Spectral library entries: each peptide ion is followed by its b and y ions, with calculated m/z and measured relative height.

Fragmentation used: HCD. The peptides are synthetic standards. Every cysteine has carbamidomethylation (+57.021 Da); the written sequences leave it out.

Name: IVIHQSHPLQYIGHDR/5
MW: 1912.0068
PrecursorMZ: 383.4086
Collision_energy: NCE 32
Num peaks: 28
175.119 36 y1
213.160 7 b2
214.106 15 y3(2+)
242.617 9 y4(2+)
290.146 17 y2
299.159 5 y5(2+)
326.244 1 b3
366.861 11 y9(3+)
380.690 3 y6(2+)
408.230 3 b7(2+)
427.205 17 y3
444.720 3 y7(2+)
456.756 4 b8(2+)
484.226 100 y4
501.262 3 y8(2+)
529.931 4 y13(3+)
549.788 7 y9(2+)
577.327 1 b10(2+)
591.361 1 b5
597.310 30 y5
661.834 1 y11(2+)
678.393 2 b6
760.374 32 y6
815.452 1 b7
888.432 22 y7
912.505 2 b8
1001.516 5 y8
1098.569 6 y9

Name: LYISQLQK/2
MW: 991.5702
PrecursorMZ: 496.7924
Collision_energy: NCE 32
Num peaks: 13
147.113 6 y1
275.171 16 y2
277.155 46 b2
358.719 1 y6(2+)
388.255 17 y3
390.239 2 b3
477.271 1 b4
516.314 7 y4
603.346 65 y5
605.329 3 b5
716.430 100 y6
718.413 1 b6
879.493 29 y7

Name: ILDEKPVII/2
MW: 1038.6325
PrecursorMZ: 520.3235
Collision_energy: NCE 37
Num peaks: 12
132.102 100 y1
227.175 29 b2
245.186 84 y2
342.202 14 b3
441.307 57 y4
471.245 13 b4
569.402 10 y5
599.340 11 b5
696.393 8 b6
698.445 6 y6
813.472 22 y7
926.556 4 y8

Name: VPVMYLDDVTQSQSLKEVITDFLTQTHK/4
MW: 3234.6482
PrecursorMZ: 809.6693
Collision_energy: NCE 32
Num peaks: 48
147.113 18 y1
197.128 93 b2
284.172 23 y2
296.197 35 b3
307.666 8 y5(2+)
364.208 12 y6(2+)
385.219 30 y3
427.237 22 b4
437.743 22 y7(2+)
495.256 16 y8(2+)
513.278 20 y4
545.780 25 y9(2+)
587.324 6 y15(3+)
590.301 20 b5
602.322 7 y10(2+)
614.326 100 y5
659.021 3 y17(3+)
701.708 4 y18(3+)
703.385 15 b6
716.378 4 y12(2+)
727.410 53 y6
735.390 12 y19(3+)
780.425 12 y13(2+)
818.412 15 b7
836.967 4 y14(2+)
845.098 4 y22(3+)
874.478 34 y7
880.483 15 y15(2+)
882.792 4 y23(3+)
933.439 46 b8
937.147 7 y24(3+)
944.512 11 y16(2+)
967.482 32 b17(2+)
988.028 25 y17(2+)
989.505 38 y8
1017.017 14 b18(2+)
1032.507 20 b9
1052.058 14 y18(2+)
1073.559 11 b19(2+)
1090.553 53 y9
1102.582 24 y19(2+)
1133.555 7 b10
1181.596 9 b21(2+)
1203.637 17 y10
1267.143 13 y22(2+)
1302.705 7 y11
1323.685 6 y23(2+)
1431.748 7 y12

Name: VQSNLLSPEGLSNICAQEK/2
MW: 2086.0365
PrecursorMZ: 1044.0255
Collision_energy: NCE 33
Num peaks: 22
147.113 2 y1
228.134 36 b2
276.155 5 y2
315.166 48 b3
404.214 6 y3
429.209 10 b4
475.251 15 y4
542.293 27 b5
635.282 46 y5
655.377 9 b6
673.324 6 y12(2+)
716.840 2 y13(2+)
742.409 6 b7
748.366 12 y6
862.409 13 y7
949.441 30 y8
1062.525 5 y9
1119.546 24 y10
1248.589 7 y11
1345.642 100 y12
1432.674 54 y13
1545.758 13 y14

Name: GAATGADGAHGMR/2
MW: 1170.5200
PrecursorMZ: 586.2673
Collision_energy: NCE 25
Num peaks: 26
129.066 11 b2
175.119 7 y1
200.103 21 b3
301.151 37 b4
306.159 5 y2
358.172 8 b5
363.181 27 y3
407.685 5 y8(2+)
429.209 6 b6
436.196 32 y9(2+)
486.719 100 y10(2+)
500.240 25 y4
522.238 92 y11(2+)
544.236 13 b7
557.757 11 y12(2+)
571.277 6 y5
628.298 43 y6
672.295 4 b9
743.325 53 y7
809.354 15 b10
814.362 27 y8
866.375 3 b11
871.384 94 y9
972.432 33 y10
997.416 4 b12
1043.469 8 y11

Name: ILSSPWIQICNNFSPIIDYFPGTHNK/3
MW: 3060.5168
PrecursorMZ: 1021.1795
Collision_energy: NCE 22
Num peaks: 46
147.113 1 y1
227.175 100 b2
261.156 5 y2
314.207 23 b3
327.172 1 y6(2+)
398.215 4 y3
401.239 24 b4
482.238 9 y8(2+)
498.292 4 b5
539.751 9 y9(2+)
556.284 4 y5
596.293 11 y10(2+)
653.337 62 y6
684.372 16 b6
701.362 77 y12(2+)
744.878 29 y13(2+)
797.456 22 b7
800.405 22 y7
818.412 5 y14(2+)
875.433 4 y15(2+)
925.514 14 b8
932.455 8 y16(2+)
963.468 15 y8
1012.470 36 y17(2+)
1038.598 13 b9
1069.012 21 y18(2+)
1078.495 24 y9
1133.042 42 y19(2+)
1189.583 20 y20(2+)
1191.579 16 y10
1198.629 3 b10
1282.623 7 y21(2+)
1304.663 3 y11
1312.672 2 b11
1331.150 76 y22(2+)
1374.666 14 y23(2+)
1401.191 2 b24(2+)
1401.716 29 y12
1418.182 82 y24(2+)
1426.715 3 b12
1474.724 6 y25(2+)
1488.748 10 y13
1573.783 4 b13
1635.817 2 y14
1660.815 9 b14
1870.952 1 b16

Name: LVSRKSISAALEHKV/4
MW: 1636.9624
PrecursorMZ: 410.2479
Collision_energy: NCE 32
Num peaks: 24
118.086 15 y1
192.124 9 y3(2+)
213.160 32 b2
246.181 78 y2
313.187 20 y5(2+)
336.214 19 b6(2+)
348.706 22 y6(2+)
383.240 100 y3
419.250 5 b12(3+)
427.740 21 y8(2+)
436.272 7 b8(2+)
471.790 14 b9(2+)
475.944 56 y13(3+)
507.309 16 b10(2+)
508.967 52 y14(3+)
512.283 54 y4
584.388 11 b5
625.367 51 y5
671.420 25 b6
696.404 57 y6
713.412 21 y13(2+)
767.441 25 y7
854.473 33 y8
1013.610 6 b10

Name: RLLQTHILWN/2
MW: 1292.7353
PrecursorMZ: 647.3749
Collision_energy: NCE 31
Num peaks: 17
133.061 3 y1
270.192 1 b2
319.140 27 y2
375.224 100 b6(2+)
383.277 2 b3
431.767 92 b7(2+)
488.309 69 b8(2+)
511.335 5 b4
545.308 1 y4
581.348 14 b9(2+)
612.383 11 b5
682.367 2 y5
749.442 40 b6
862.526 33 b7
911.473 1 y7
975.610 41 b8
1161.689 1 b9

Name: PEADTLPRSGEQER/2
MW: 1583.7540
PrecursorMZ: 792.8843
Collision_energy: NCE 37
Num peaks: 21
175.119 28 y1
227.103 23 b2
298.140 11 b3
304.162 2 y2
413.167 16 b4
432.220 14 y3
479.739 13 y8(2+)
514.214 5 b5
536.281 6 y9(2+)
586.805 100 y10(2+)
618.284 6 y5
627.298 5 b6
644.318 3 y11(2+)
679.837 45 y12(2+)
705.316 12 y6
744.358 3 y13(2+)
880.452 3 b8
958.470 3 y8
1153.548 7 b11
1281.607 3 b12
1410.650 8 b13

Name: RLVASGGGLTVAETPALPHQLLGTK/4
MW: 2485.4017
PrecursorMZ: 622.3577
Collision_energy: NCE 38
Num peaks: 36
147.113 18 y1
248.160 6 y2
270.192 2 b2
292.679 3 b6(2+)
305.182 13 y3
321.190 9 b7(2+)
349.701 5 b8(2+)
369.261 5 b3
392.236 5 y11(3+)
398.737 10 y7(2+)
418.266 8 y4
440.298 8 b4
447.264 17 y8(2+)
456.767 24 b10(2+)
503.806 6 y9(2+)
527.330 4 b5
531.350 9 y5
539.324 3 y10(2+)
584.352 7 b6
587.851 36 y11(2+)
638.375 9 y12(2+)
641.373 14 b7
659.409 12 y6
698.394 100 b8
702.896 3 y13(2+)
738.414 5 y14(2+)
796.468 10 y7
811.478 30 b9
893.520 84 y8
912.526 25 b10
914.507 4 b19(2+)
1006.604 8 y9
1011.595 3 b11
1077.641 6 y10
1174.694 19 y11
1275.742 2 y12

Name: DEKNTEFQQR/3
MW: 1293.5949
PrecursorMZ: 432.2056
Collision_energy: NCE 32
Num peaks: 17
175.119 19 y1
216.122 1 y3(2+)
245.077 8 b2
289.656 6 y4(2+)
294.635 2 b5(2+)
303.178 31 y2
354.177 4 y5(2+)
373.172 4 b3
431.236 57 y3
487.215 9 b4
525.770 4 y8(2+)
578.305 100 y4
588.262 16 b5
707.347 7 y5
717.305 9 b6
808.395 5 y6
922.438 4 y7

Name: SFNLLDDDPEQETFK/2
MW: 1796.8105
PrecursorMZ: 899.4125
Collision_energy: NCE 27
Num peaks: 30
147.113 4 y1
235.108 17 b2
294.181 7 y2
349.151 66 b3
395.229 11 y3
439.716 1 y7(2+)
462.235 46 b4
524.271 10 y4
575.319 13 b5
652.330 7 y5
668.799 2 y11(2+)
690.346 3 b6
725.341 3 y12(2+)
781.373 2 y6
782.362 3 y13(2+)
805.373 2 b7
855.896 1 y14(2+)
878.425 62 y7
920.400 3 b8
993.452 19 y8
1017.452 1 b9
1108.479 27 y9
1146.495 1 b10
1223.506 100 y10
1274.554 1 b11
1336.590 67 y11
1403.596 1 b12
1449.674 13 y12
1504.644 1 b13
1563.717 5 y13